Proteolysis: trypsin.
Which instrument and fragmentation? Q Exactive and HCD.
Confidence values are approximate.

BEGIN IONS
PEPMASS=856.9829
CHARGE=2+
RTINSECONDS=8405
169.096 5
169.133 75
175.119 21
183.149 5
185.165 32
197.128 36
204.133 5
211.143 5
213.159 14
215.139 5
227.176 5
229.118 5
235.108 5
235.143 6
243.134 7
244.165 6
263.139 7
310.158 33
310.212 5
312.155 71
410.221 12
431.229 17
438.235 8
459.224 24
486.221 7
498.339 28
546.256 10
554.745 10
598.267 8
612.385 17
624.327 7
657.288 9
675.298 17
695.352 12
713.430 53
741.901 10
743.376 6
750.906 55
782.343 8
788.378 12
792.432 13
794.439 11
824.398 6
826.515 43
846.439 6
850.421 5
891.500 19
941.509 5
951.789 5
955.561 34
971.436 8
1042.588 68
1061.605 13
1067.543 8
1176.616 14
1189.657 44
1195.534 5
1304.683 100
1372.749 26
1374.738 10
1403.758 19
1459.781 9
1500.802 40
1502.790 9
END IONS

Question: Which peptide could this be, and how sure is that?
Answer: LVPVDFSEITNPLLR - 0.99

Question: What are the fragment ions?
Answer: 175.119 -> y1, 498.339 -> y4, 612.385 -> y5, 713.430 -> y6, 826.515 -> y7, 955.561 -> y8, 1042.588 -> y9, 1189.657 -> y10, 1304.683 -> y11, 1403.758 -> y12, 1500.802 -> y13, 750.906 -> y13(2+), 213.159 -> b2, 310.212 -> b3, 741.901 -> y13-H2O(2+), 185.165 -> a2, 169.133 -> internal VP-CO, 183.149 -> internal PL-CO, 197.128 -> internal VP, 211.143 -> internal PL, 215.139 -> internal IT, 227.176 -> internal LL, 235.108 -> internal FS, 243.134 -> internal EI, 312.155 -> internal PVD, 459.224 -> internal PVDF, 546.256 -> internal PVDFS, 675.298 -> internal PVDFSE

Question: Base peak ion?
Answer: The signal at m/z 1304.683 is annotated y11: the last 11 residues (DFSEITNPLLR), charge 1+.